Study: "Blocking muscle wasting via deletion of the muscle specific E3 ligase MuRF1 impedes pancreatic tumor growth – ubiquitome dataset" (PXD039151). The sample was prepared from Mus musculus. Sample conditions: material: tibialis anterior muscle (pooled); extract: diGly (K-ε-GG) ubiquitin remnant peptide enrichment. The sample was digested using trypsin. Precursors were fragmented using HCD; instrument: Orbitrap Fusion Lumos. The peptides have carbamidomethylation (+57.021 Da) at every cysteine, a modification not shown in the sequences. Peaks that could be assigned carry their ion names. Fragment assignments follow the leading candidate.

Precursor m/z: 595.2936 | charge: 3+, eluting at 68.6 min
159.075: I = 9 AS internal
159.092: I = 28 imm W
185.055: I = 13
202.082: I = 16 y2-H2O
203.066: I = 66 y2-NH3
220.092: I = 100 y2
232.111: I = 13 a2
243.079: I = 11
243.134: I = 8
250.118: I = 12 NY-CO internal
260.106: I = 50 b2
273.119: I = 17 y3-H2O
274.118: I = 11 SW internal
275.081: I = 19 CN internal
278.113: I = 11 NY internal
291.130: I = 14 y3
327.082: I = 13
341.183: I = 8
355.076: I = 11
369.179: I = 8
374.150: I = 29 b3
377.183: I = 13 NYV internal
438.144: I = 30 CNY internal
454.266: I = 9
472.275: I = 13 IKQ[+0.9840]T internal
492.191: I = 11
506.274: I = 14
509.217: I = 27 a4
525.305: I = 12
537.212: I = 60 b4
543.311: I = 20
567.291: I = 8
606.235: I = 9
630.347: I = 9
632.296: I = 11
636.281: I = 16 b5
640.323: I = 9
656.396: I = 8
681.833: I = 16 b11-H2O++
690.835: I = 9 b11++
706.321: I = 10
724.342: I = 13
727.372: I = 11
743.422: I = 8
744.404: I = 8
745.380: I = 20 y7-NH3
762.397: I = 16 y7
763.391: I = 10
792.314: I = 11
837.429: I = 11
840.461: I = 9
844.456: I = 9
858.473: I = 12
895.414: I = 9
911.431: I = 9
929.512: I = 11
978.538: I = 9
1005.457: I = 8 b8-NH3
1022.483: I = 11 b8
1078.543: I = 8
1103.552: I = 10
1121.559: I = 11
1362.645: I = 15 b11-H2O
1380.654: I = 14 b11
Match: VCNYVSWIKQ[+0.9840]TIASN
Certainty: 95%
Could also be: none close
PTMs: deamidation on Q10 | Elemental formula: C79H122N20O25S | Calculated monoisotopic mass: 1782.8611 Da | Precursor mass error: -1.2 ppm | Matched intensity: 64% | Backbone bonds with an ion: 8 of 14 | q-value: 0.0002 | Source protein: Serine protease 1 (PRSS1, P00760) | Neutral mass: 1782.859 Da | Order not shown by the fragments: V1-C2, S6-I8, K9-T11, S14-N15